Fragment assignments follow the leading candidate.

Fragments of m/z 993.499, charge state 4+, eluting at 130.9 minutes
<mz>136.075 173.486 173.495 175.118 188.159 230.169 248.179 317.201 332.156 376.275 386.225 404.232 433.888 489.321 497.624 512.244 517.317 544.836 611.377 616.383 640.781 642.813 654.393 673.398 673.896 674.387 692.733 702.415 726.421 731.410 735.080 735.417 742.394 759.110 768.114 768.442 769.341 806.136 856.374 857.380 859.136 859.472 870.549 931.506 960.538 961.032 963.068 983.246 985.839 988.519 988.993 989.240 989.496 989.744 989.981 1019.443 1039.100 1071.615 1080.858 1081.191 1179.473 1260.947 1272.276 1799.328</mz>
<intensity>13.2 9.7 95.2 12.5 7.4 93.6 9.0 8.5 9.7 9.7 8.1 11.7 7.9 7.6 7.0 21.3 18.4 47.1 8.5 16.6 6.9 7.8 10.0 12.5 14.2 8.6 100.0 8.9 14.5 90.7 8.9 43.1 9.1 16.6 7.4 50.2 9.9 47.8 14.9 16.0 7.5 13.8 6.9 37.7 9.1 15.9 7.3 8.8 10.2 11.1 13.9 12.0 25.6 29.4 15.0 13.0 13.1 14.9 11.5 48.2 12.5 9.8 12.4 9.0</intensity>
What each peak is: immonium Y (136.075) | y1 (175.118) | whole tag (230.169) | b1 (317.201) | y3-NH3 (332.156) | b2-H2O (386.225) | b2 (404.232) | a3 (489.321) | y4 (512.244) | b3 (517.317) | b6(2+) (544.836) | b11(3+) (611.377) | b4 (616.383) | b12(3+) (654.393) | b13(3+) (692.733) | b9(2+) (702.415) | b5 (731.410) | b14(3+) (735.417) | b15(3+) (768.442) | y6 (769.341) | b16(3+) (806.136) | y7 (856.374) | y7+i (857.380) | b17(3+) (859.472) | b19(3+) (931.506) | p-H2O(4+) (988.993) | p-NH3(4+) (989.240) | p-NH3(4+)+i (989.496) | p-NH3(4+)+2i (989.744) | y8 (1019.443) | y23(3+) (1080.858) | y9 (1179.473)
Best match: [TMT6plex]-SSLVDK[TMT6plex]PFAAK[TMT6plex]EDQVLC[Carbamidomethyl]TDC[Carbamidomethyl]YSQEYSSR
Confidence in the match: very strong
Mods: a TMT 6/10/11-plex tag on the N-terminus, a TMT 6/10/11-plex tag on K6, a TMT 6/10/11-plex tag on K11, carbamidomethylation on C17 and carbamidomethylation on C20
Backbone bonds with an ion: 20 of 27
Residues whose order the peaks leave open: P7-A9, A10-K11, T18-D19, Q23-E24, Y25-S27

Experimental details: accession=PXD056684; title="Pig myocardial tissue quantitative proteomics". The sample under study is from Sus scrofa domesticus. Conditions of this sample: strain: Large White; material: myocardial tissue. Digestion: trypsin. Acquisition: HCD on Orbitrap Fusion.